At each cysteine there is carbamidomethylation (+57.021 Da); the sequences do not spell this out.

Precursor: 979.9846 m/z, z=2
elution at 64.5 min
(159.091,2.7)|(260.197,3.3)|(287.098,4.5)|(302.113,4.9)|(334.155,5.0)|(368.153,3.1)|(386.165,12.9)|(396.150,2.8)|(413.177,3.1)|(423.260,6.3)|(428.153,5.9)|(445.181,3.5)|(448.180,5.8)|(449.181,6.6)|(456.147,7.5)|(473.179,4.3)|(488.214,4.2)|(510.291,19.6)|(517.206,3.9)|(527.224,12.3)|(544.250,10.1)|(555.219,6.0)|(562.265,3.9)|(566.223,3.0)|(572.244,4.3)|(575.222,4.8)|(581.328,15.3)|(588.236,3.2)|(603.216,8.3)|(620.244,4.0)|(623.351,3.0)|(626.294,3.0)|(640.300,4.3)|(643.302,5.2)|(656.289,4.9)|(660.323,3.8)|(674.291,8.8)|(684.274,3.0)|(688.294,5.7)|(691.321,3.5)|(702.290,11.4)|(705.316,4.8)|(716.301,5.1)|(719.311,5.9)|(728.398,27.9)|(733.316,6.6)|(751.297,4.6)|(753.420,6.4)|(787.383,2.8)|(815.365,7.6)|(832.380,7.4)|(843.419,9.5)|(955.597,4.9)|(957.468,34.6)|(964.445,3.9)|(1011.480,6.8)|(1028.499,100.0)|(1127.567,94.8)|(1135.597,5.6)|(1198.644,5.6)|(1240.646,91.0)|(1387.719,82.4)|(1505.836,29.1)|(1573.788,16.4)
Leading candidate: VGNDWFLVANDFASYLK, 0.99
Chemical formula: C93H131N21O26; Bonds covered: 12 of 16; Observed mass: 1957.955 Da
Fragment annotation:
* 159.09 = immonium W
* 260.20 = y2
* 287.10 = GND internal
* 302.11 = DW internal
* 334.16 = WF internal
* 368.15 = b4-H2O
* 386.17 = b4
* 423.26 = y3
* 448.18 = ANDF internal
* 449.18 = DWF internal
* 473.18 = GNDW internal
* 510.29 = y4
* 544.25 = a5
* 555.22 = b5-NH3
* 562.27 = DWFL internal
* 572.24 = b5
* 581.33 = y5
* 691.32 = a6
* 702.29 = b6-NH3
* 719.31 = b6
* 728.40 = y6
* 815.37 = b7-NH3
* 843.42 = y7
* 957.47 = y8
* 1011.48 = y9-NH3
* 1028.50 = y9
* 1127.57 = y10
* 1240.65 = y11
* 1387.72 = y12
* 1573.79 = y13

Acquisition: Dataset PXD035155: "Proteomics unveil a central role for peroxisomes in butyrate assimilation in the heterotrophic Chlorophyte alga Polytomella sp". Sample species: Polytomella sp. SAG 198.80. The sample: strain: SAG 198.80; material: cells; medium: HAP medium with acetate (1 gC/L); time: exponential growth phase. The peptides come from proteins digested with trypsin. Source instrument: Q Exactive HF.